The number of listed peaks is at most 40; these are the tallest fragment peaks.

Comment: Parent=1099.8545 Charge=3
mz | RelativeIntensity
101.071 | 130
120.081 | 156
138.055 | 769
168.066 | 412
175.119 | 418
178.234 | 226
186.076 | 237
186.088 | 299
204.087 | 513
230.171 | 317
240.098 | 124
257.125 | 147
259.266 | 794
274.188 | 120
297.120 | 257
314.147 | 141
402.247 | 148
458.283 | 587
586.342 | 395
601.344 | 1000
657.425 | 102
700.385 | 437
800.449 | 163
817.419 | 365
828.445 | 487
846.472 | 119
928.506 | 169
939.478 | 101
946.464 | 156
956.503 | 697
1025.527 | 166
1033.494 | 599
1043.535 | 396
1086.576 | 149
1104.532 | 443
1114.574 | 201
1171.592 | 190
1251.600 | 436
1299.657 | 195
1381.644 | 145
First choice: (tmt)-K(succ)QNQQSAGQQGQFGTEFASETDAQQVR
Confidence: good
Modifications: a TMT 6/10/11-plex tag on the N-terminus and succinylation on K1
Molecular formula: C134[13C]4H214N41[15N]O52
Theoretical neutral mass: 3296.5497 Da
Mass error: -2.4 ppm
Explained intensity: 71%
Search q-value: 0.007
Observed mass: 3296.542 Da
Fragment annotation: 175.12: y1, 274.19: y2, 402.25: y3, 601.34: y5, 817.42: y7, 946.46: y8, 1033.49: y9, 1104.53: y10, 1251.60: y11, 458.28: b1, 586.34: b2, 700.39: b3, 828.45: b4, 956.50: b5, 1043.54: b6, 1114.57: b7, 1171.59: b8, 1299.66: b9, 939.48: b5-NH3, 1025.53: b6-H2O, 800.45: a4, 928.51: a5, 1086.58: a7, 186.09: internal GQ, 257.13: internal QQ, 314.15: internal GQQ, 101.07: imm Q, 120.08: imm F, 230.17: intact tag

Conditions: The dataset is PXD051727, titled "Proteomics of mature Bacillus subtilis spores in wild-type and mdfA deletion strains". The sample was sourced from Bacillus subtilis PY79. The study asks how metabolic differentiation during sporulation, which depends on the mdfA (yjbA) gene, affects the proteome of mature Bacillus subtilis spores. Wild-type and mdfA deletion spores were labelled with two TMT10plex tags (129C and 130N), combined, and split into eight high-pH reversed-phase fractions. The digesting enzyme was trypsin. Acquisition instrument: Orbitrap Fusion.